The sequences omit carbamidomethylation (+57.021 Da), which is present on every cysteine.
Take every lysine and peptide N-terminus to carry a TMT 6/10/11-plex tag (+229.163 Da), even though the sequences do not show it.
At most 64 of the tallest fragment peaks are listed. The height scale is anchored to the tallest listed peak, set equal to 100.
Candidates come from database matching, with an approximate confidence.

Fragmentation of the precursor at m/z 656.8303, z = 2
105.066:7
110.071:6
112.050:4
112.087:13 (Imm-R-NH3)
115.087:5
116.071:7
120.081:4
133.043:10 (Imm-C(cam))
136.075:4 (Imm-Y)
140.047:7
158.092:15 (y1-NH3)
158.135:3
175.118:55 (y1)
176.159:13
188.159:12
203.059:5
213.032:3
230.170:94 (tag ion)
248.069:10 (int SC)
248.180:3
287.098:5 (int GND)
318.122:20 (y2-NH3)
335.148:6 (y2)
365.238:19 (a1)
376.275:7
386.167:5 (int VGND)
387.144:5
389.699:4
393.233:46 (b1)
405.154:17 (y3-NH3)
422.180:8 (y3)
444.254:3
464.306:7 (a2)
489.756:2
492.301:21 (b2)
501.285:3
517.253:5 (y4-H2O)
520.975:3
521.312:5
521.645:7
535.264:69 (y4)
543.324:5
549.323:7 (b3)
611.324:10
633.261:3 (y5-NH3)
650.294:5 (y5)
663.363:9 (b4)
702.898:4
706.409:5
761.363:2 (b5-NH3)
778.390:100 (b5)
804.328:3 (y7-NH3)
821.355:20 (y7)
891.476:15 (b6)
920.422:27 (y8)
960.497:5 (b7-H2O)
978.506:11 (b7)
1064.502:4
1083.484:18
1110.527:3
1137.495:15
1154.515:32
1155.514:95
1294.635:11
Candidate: YVGNDISCR (0.99)
Modified residues: only the fixed ones; Formula: C52[13C]4H90N15[15N]O18S; Monoisotopic mass: 1311.6444 Da; Matched intensity: 67%; Bonds covered: 8 of 8; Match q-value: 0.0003; Neutral mass: 1311.646 Da

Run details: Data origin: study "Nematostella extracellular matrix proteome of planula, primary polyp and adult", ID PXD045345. The analysed material came from Nematostella vectensis. Sample details: material: decellularized mesoglea (extracellular matrix). The protein sample was treated with trypsin for digestion. Measurements were performed with Q Exactive as the instrument.